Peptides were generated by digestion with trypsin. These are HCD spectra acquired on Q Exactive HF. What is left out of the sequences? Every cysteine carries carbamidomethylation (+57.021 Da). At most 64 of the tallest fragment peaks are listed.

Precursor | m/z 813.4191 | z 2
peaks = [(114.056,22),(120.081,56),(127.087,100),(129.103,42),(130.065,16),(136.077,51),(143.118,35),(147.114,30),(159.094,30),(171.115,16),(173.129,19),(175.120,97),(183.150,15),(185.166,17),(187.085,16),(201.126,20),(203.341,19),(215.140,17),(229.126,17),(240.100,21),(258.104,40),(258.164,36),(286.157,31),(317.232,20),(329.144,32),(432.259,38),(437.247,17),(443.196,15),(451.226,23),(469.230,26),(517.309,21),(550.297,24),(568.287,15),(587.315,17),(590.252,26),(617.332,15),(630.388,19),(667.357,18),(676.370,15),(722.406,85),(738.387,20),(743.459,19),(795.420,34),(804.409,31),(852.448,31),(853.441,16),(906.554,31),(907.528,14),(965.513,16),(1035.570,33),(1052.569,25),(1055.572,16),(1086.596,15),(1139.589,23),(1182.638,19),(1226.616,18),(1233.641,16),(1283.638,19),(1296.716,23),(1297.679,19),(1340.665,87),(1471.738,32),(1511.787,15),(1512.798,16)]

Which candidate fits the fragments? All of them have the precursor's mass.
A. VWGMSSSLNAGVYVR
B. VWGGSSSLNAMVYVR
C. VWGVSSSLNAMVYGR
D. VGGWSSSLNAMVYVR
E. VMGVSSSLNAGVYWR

Choose B, VWGGSSSLNAMVYVR.

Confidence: very high
Marked peaks:
- immonium Y, 136.077
- immonium W, 159.094
- y1+, 175.120
- a2+, 258.164
- b2+, 286.157
- y3+, 437.247
- y5+, 667.357
- y6+, 738.387
- prec-H2O++, 804.409
- y7+, 852.448
- y8+, 965.513
- y9+, 1052.569
- y10+, 1139.589
- y11+, 1226.616
- y12+, 1283.638
- y13+, 1340.665